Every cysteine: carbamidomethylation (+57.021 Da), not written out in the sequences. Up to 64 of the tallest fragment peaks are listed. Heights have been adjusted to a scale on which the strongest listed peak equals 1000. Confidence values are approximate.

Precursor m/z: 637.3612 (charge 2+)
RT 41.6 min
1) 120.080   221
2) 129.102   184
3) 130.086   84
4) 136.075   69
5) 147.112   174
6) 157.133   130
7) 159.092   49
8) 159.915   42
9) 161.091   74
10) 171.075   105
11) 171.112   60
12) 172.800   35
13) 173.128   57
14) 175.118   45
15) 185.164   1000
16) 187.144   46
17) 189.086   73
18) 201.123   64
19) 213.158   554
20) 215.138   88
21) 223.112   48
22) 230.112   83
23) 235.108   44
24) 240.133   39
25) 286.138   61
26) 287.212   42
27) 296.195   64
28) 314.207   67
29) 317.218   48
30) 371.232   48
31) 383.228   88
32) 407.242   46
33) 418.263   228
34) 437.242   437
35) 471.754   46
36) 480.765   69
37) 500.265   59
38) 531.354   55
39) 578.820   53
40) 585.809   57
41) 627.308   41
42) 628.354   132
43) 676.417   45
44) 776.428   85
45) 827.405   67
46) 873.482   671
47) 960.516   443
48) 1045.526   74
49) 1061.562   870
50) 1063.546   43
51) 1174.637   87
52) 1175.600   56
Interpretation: VLTSPNMITGLK
Posterior probability: 99%
Bonds covered: 9 of 11
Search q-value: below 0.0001
Protein: E3 ubiquitin-protein ligase hecd-1 (hecd-1, V6CLA2)
Observed mass: 1272.708 Da
Stretches of unproven order: N6-M7, G10-L11
Annotated peaks:
y1-18 129.10
y1-17 130.09
y1 147.11
internal-TS-28 161.09
internal-TS-18 171.08
internal-GL 171.11
a2 185.16
internal-LT-28 187.14
internal-TS 189.09
b2 213.16
internal-LT 215.14
internal-TSP 286.14
b3-18 296.20
b3 314.21
y3 317.22
b4-18 383.23
y4 418.26
y8^2 437.24
y9-18^2 471.75
y9^2 480.77
y5 531.35
y11-18^2 578.82
precursor-18^2 628.35
y7 776.43
y8 873.48
y9 960.52
y10 1061.56
y11 1174.64

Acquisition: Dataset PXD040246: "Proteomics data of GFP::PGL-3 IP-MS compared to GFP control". The biological material was derived from Caenorhabditis elegans. Sample details: material: embryos; treatment: heat stress (26 °C); extract: GFP-Trap immunoprecipitation. Digestion protease: trypsin. Instrument used: Orbitrap Exploris 480. Fragmentation used: HCD.